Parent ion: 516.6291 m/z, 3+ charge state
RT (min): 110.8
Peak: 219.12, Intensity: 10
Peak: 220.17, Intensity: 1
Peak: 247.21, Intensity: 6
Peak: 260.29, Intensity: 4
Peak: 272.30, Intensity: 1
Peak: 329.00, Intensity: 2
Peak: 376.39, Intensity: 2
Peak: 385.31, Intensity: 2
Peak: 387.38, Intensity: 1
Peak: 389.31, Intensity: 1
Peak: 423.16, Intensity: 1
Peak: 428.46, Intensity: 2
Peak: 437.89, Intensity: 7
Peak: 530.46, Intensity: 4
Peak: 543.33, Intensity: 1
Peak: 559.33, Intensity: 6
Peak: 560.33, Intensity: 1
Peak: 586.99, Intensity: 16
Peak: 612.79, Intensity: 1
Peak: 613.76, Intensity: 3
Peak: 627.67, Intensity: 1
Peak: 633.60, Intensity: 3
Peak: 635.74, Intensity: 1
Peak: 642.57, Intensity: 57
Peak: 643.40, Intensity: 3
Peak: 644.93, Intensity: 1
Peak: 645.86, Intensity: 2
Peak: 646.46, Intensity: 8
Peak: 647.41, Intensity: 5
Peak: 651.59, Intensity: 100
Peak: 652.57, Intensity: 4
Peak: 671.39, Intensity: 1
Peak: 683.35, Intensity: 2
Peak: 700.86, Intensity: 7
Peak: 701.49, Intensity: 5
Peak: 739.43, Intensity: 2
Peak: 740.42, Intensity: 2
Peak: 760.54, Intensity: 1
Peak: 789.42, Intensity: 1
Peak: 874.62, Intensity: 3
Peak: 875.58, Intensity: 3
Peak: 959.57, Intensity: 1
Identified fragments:
219.12: a2
247.21: b2
260.29: y2
437.89: y8^2
530.46: y9^2
559.33: y5
560.33: y5+i
586.99: y10^2
642.57: y11-H2O^2
646.46: y6
651.59: y11^2
700.86: y12^2
874.62: y8
Proposed sequence: FVEIK(+57.02)DLSVAELK 0.85
Modified residues: carbamidomethylation on K5
Cleavages seen: 8 of 12
Protein match: Large ribosomal subunit protein uL29 (rpmC, Q6MJ22)
Residues: 3-15
Species: Bdellovibrio bacteriovorus
Stretches of unproven order: D6-L7, V9-E11, L12-K13

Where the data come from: Recorded for this sample: organism: Bdellovibrio bacteriovorus; material: cells; extract: sucrose gradient top fraction (soluble cytosolic proteins); method: LTQ Orbitrap Velos, CID, 120 min stepped gradient. Proteins were subjected to digestion with trypsin. How were the ions fragmented? By CID. MS2 resolution: low (0.5 m/z tolerance).